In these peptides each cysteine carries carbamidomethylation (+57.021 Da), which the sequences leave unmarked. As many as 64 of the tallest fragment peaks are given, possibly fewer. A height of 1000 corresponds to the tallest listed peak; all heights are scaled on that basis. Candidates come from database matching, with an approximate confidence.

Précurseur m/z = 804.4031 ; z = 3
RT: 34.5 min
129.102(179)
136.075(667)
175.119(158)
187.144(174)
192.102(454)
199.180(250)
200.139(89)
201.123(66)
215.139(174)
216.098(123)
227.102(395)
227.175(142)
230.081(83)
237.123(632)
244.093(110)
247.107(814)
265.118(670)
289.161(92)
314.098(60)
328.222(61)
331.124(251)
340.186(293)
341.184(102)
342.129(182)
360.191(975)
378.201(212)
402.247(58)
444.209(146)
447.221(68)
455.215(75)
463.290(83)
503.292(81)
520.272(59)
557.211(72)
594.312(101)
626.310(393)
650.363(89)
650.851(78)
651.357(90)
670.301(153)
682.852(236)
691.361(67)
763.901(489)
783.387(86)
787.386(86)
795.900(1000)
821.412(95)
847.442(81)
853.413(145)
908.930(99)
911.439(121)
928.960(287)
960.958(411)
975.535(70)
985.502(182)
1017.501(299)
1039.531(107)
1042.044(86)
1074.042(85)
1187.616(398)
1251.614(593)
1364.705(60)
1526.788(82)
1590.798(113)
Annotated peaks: 136.08 imm Y, 175.12 y1, 187.14 internal TI-CO, 199.18 internal IL-CO, 201.12 internal LS, 215.14 internal TI, 216.10 internal SQ, 227.10 internal PE, 227.18 internal IL, 237.12 a2, 244.09 internal QD, 247.11 b2-H2O, 265.12 b2, 289.16 y2, 328.22 internal TIL, 331.12 internal SQD, 340.19 internal PEL, 341.18 internal PDK, 342.13 internal DPE, 360.19 b3-H2O, 378.20 b3, 402.25 y3, 444.21 internal LSQD, 447.22 y7-H2O++, 455.22 internal DPEL, 503.29 y4, 520.27 y8++, 594.31 y10-CH4SO++, 626.31 y10++, 650.36 y5, 650.85 y11-CH4SO++, 651.36 y11-CH4SO++ iso1, 682.85 y11++, 763.90 y13-CH4SO++, 787.39 y13-NH3++, 795.90 y13++, 821.41 y14-CH4SO++, 847.44 y7-CH4SO, 853.41 y14++, 908.93 y15-NH3++, 911.44 y7, 928.96 y16-CH4SO++, 960.96 y16++, 975.54 y8-CH4SO, 985.50 y17-CH4SO++, 1017.50 y17++, 1039.53 y8, 1042.04 y18-CH4SO++, 1074.04 y18++, 1187.62 y10-CH4SO, 1251.61 y10, 1364.71 y11, 1526.79 y13-CH4SO, 1590.80 y13
Best match: YTILSQDPELPDKNM(ox)FTINR (confidence 99%)
Elemental formula: C106H167N27O35S; Theoretical neutral mass: 2410.1839 Da; Precursor error: +1.5 ppm; Bond coverage: 14 of 19; Protein: Cadherin-1 (CDH1, P12830); Position in protein: 302-321; Organism: Homo sapiens; Precursor neutral mass: 2410.187 Da; Stretches of unproven order: Y1-T2, S5-Q6, P8-E9, P11-D12, N14-M15

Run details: The sample under study is from Homo sapiens. Conditions of this sample: material: urine; clinical group: healthy; extract: protein fraction (ultrafiltration retentate, digested); fraction: fraction 6; method: LC-MS/MS, Q Exactive. The method of fragmentation was HCD.